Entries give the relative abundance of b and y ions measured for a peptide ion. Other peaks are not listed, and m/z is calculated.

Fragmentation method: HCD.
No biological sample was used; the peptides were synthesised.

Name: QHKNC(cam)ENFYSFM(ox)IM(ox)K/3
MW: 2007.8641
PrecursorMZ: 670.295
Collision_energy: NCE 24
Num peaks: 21
147.113 10 y1
266.125 4 b2
294.148 13 y2
351.172 3 y5^2
399.172 8 b6^2
407.232 10 y3
456.193 3 b7^2
476.219 16 y7^2
529.727 20 b8^2
549.754 4 y8^2
554.268 10 y4
611.259 15 b9^2
701.336 28 y5
788.368 100 y6
801.827 4 b12^2
872.381 14 y13^2
911.379 3 b7
940.910 3 y14^2
951.431 82 y7
1098.500 21 y8
1212.543 8 y9

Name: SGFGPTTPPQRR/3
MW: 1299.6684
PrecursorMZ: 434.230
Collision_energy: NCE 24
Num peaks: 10
145.061 6 b2
175.119 2 y1
292.129 6 b3
327.196 2 y5^2
349.151 4 b4
377.720 2 y6^2
476.770 47 y8^2
505.281 100 y9^2
578.815 30 y10^2
607.325 13 y11^2

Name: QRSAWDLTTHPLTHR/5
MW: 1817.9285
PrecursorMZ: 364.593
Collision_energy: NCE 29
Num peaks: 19
175.119 20 y1
207.116 2 y3^2
285.167 5 b2
312.178 21 y2
312.185 21 y5^2
372.199 11 b3
380.714 19 y6^2
413.226 18 y3
431.238 4 y7^2
443.236 18 b4
481.762 15 y8^2
526.310 12 y4
538.304 1 y9^2
595.817 1 y10^2
623.362 100 y5
629.315 1 b5
744.342 1 b6
760.421 8 y6
861.469 2 y7

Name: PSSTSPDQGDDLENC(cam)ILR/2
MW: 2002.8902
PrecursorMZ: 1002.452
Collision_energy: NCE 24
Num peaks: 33
175.119 24 y1
185.092 9 b2
272.124 11 b3
288.203 13 y2
373.172 13 b4
401.287 5 y3
460.204 52 b5
557.257 5 b6
561.318 7 y4
672.284 35 b7
675.361 18 y5
772.854 48 y13^2
800.342 14 b8
804.403 13 y6
816.370 18 y14^2
866.894 7 y15^2
910.410 25 y16^2
917.487 20 y7
953.926 11 y17^2
972.391 15 b10
1032.514 22 y8
1087.417 14 b11
1147.541 8 y9
1204.563 39 y10
1329.544 7 b13
1332.621 36 y11
1443.587 4 b14
1447.648 6 y12
1544.701 100 y13
1631.733 17 y14
1716.702 4 b16
1732.781 4 y15
1829.786 5 b17

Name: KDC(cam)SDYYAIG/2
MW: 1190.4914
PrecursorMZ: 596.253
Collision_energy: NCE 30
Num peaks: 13
189.123 37 y2
244.129 1 b2
260.160 2 y3
385.145 2 b6^2
404.160 1 b3
423.224 1 y4
466.676 5 b7^2
491.192 1 b4
502.195 5 b8^2
606.219 9 b5
769.282 47 b6
932.345 44 b7
1003.383 100 b8

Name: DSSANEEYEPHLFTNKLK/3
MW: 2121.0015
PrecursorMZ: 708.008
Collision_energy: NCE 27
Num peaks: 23
147.113 10 y1
203.066 30 b2
260.197 9 y2
290.098 11 b3
361.135 8 b4
475.178 4 b5
500.801 9 y8^2
549.327 62 y9^2
603.382 7 y5
604.221 7 b6
613.848 14 y10^2
695.380 51 y11^2
750.451 13 y6
759.901 67 y12^2
824.422 57 y13^2
863.535 6 y7
867.866 4 b15^2
881.444 100 y14^2
916.963 56 y15^2
960.479 43 y16^2
1097.647 32 y9
1226.689 6 y10
1389.753 4 y11

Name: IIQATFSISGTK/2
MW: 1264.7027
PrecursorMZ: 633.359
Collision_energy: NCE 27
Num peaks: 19
147.113 5 y1
227.175 41 b2
248.160 2 y2
305.182 5 y3
355.234 28 b3
370.203 2 y7^2
392.214 17 y4
420.727 4 y8^2
426.271 7 b4
505.298 9 y5
520.275 18 y10^2
527.319 3 b5
576.817 9 y11^2
592.330 26 y6
739.398 27 y7
840.446 50 y8
911.483 85 y9
1039.542 100 y10
1152.626 6 y11

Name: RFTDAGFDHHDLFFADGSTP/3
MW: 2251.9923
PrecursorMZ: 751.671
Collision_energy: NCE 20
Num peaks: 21
116.071 100 y1
217.118 34 y2
476.199 6 y5
520.251 12 b4
547.236 3 y6
591.289 4 b5
592.765 4 b10^2
650.279 10 b11^2
706.821 15 b12^2
780.355 26 b13^2
795.378 4 b7
853.889 23 b14^2
889.408 37 b15^2
910.405 6 b8
924.895 3 y17^2
946.921 28 b16^2
975.432 35 b17^2
1018.948 35 b18^2
1047.464 15 b9
1069.472 56 b19^2
1069.484 56 y10

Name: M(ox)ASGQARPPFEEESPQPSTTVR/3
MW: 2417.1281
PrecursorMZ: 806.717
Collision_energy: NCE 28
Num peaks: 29
175.119 8 y1
219.080 62 b2
306.112 15 b3
330.687 13 y6^2
443.243 60 y8^2
486.759 17 y9^2
562.229 5 b6
659.298 12 b12^2
660.367 100 y6
718.330 37 b7
723.820 14 b13^2
767.336 23 b14^2
788.426 13 y7
850.910 34 y15^2
879.891 8 b16^2
885.479 97 y8
928.961 11 y16^2
964.479 23 y17^2
972.511 29 y9
1028.508 13 y18^2
1057.019 51 y19^2
1059.504 7 b10
1100.535 82 y20^2
1101.553 55 y10
1136.054 13 y21^2
1230.596 8 y11
1359.639 6 y12
1446.632 11 b13
1533.664 16 b14

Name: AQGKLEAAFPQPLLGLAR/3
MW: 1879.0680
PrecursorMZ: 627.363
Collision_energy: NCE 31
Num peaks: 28
175.119 3 y1
200.103 3 b2
246.156 1 y2
257.124 1 b3
314.177 1 b6^2
349.695 1 b7^2
359.240 1 y3
370.245 14 y7^2
385.214 4 b8^2
385.219 4 b4
416.262 10 y4
458.748 2 b9^2
482.801 21 y9^2
498.303 2 b5
507.274 2 b10^2
529.346 12 y5
556.335 3 y10^2
627.372 11 y12^2
642.430 4 y6
698.383 5 b7
739.482 100 y7
769.420 19 b8
840.993 1 y16^2
867.541 6 y8
916.489 31 b9
964.594 21 y9
1111.662 1 y10
1141.600 4 b11

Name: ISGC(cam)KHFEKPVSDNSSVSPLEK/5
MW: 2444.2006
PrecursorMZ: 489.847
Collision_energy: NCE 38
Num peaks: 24
147.113 54 y1
201.123 27 b2
243.650 40 y4^2
258.145 57 b3
276.155 41 y2
287.166 13 y5^2
389.239 35 y3
418.175 3 b4
480.224 7 b8^2
480.753 4 y9^2
486.292 100 y4
495.910 8 b13^3
538.267 5 y10^2
544.271 7 b9^2
546.270 6 b5
573.324 71 y5
642.332 7 b11^2
672.393 16 y6
685.848 6 b12^2
743.361 8 b13^2
800.383 6 b14^2
830.398 5 b7
959.440 8 b8
1087.535 5 b9